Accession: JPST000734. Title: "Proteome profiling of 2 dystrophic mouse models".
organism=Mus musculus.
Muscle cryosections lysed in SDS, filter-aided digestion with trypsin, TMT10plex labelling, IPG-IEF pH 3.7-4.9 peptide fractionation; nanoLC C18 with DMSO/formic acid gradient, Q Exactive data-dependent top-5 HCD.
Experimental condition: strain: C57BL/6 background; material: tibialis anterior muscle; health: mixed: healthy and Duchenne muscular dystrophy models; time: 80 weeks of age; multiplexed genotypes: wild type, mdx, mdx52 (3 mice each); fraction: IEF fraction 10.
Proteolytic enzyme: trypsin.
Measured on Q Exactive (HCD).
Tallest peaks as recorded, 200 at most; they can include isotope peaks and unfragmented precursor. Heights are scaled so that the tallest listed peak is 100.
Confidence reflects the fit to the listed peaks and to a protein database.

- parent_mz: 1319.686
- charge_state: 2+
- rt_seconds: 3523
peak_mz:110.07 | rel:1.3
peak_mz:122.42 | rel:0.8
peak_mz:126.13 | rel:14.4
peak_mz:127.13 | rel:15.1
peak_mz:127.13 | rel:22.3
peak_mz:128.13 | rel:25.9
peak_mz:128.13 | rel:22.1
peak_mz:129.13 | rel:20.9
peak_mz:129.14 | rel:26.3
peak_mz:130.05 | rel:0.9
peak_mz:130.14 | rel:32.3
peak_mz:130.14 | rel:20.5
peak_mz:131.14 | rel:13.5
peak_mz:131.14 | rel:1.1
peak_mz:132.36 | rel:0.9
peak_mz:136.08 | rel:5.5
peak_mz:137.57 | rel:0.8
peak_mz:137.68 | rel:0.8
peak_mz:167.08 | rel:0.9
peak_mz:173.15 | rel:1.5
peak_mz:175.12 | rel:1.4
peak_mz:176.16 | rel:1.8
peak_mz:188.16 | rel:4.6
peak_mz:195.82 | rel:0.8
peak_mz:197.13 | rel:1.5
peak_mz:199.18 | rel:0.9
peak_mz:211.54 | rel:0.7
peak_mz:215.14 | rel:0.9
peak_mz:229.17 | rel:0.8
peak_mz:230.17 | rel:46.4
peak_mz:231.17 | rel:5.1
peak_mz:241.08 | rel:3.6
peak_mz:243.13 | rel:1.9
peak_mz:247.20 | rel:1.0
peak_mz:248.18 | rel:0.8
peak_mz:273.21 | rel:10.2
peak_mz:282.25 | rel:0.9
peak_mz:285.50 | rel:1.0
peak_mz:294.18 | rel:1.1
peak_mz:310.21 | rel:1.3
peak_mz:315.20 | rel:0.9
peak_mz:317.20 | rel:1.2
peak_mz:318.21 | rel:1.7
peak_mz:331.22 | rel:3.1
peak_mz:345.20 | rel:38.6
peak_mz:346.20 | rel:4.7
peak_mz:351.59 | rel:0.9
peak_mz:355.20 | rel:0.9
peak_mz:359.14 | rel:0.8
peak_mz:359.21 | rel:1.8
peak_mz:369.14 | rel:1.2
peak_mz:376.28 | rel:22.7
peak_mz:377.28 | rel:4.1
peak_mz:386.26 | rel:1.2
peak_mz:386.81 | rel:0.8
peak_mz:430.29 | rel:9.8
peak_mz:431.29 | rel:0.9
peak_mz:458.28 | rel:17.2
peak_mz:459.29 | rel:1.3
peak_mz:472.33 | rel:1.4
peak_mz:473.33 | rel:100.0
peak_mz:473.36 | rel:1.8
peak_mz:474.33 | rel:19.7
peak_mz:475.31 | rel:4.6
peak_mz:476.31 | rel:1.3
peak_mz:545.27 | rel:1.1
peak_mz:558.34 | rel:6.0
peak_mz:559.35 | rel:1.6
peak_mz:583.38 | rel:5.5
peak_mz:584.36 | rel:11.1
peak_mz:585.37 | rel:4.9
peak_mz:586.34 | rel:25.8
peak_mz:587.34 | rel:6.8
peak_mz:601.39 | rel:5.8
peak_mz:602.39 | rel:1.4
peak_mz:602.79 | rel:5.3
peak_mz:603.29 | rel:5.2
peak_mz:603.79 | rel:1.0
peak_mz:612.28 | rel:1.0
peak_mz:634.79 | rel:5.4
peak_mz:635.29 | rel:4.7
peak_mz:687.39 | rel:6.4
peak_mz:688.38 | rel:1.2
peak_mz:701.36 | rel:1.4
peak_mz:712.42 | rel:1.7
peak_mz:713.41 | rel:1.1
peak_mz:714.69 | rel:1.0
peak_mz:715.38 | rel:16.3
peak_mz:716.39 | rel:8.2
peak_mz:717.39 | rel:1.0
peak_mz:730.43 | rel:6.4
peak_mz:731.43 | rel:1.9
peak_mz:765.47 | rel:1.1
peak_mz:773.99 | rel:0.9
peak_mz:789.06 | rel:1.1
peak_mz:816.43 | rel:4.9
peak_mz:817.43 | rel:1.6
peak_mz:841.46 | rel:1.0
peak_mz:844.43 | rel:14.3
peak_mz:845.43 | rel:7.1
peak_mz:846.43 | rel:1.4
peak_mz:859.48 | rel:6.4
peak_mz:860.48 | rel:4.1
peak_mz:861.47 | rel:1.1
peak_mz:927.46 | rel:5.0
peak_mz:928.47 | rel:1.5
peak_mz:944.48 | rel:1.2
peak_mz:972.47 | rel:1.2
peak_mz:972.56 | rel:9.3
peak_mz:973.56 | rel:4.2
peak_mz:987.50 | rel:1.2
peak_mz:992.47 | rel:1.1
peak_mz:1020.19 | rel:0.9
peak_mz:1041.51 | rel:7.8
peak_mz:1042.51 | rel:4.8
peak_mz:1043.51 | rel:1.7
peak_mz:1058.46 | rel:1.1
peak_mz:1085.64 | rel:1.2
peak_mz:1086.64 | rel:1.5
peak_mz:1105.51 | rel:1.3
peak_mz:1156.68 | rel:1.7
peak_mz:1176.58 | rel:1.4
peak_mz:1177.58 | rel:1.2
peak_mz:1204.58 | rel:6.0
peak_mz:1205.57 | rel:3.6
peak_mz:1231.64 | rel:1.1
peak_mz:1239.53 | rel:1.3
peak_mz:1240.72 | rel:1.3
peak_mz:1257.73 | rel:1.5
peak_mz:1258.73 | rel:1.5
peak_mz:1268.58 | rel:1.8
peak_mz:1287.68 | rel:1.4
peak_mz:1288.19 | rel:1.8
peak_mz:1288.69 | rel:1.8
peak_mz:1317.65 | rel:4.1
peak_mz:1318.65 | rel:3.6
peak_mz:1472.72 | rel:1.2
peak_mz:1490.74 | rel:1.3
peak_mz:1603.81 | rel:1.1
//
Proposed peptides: {"[TMT6plex]-DLQEEM[Oxidation]NYITAIIEEQPK[TMT6plex]": "99%"}
PTMs: a TMT 6/10/11-plex tag on the N-terminus, oxidation on M6 and a TMT 6/10/11-plex tag on K18 | Elemental formula: C110[13C]8H190N24[15N]2O39S | Share of listed intensity explained: 86% | Cleavages seen: 16 of 17 | From protein: Protein farnesyltransferase/geranylgeranyltransferase type-1 subunit alpha (Fnta, Q61239) | Protein positions: 147-164 | Taxon: Mus musculus | Precursor neutral mass: 2637.357 Da
Ions assigned:
mz,ion
376.28,y1
473.33,y2
601.39,y3
730.43,y4
859.48,y5
972.56,y6
1085.64,y7
1156.68,y8
1257.73,y9
345.20,b1
458.28,b2
586.34,b3
715.38,b4
844.43,b5
1105.51,b7
1268.58,b8
583.38,y3-H2O
584.36,y3-NH3
712.42,y4-H2O
713.41,y4-NH3
841.46,y5-H2O
927.46,b6-CH4SO
1041.51,b7-CH4SO
1204.58,b8-CH4SO
1317.65,b9-CH4SO
317.20,a1
430.29,a2
558.34,a3
687.39,a4
816.43,a5
197.13,internal IT-H2O
215.14,internal IT
243.13,internal IE
136.08,immonium Y
230.17,intact tag
126.13,reporter
127.13,reporter
127.13,reporter
128.13,reporter
128.13,reporter
129.13,reporter
129.14,reporter
130.14,reporter
130.14,reporter
131.14,reporter
131.14,reporter
231.17,intact tag 13C
346.20,b1 13C
377.28,y1 13C
431.29,a2 13C
459.29,b2 13C
474.33,y2 13C
559.35,a3 13C
585.37,y3-NH3 13C
587.34,b3 13C
602.39,y3 13C
716.39,b4 13C
717.39,b4 13C2
731.43,y4 13C
817.43,a5 13C
845.43,b5 13C
846.43,b5 13C2
860.48,y5 13C
928.47,b6-CH4SO 13C
973.56,y6 13C
1042.51,b7-CH4SO 13C
1043.51,b7-CH4SO 13C2
1205.57,b8-CH4SO 13C
1258.73,y9 13C
1318.65,b9-CH4SO 13C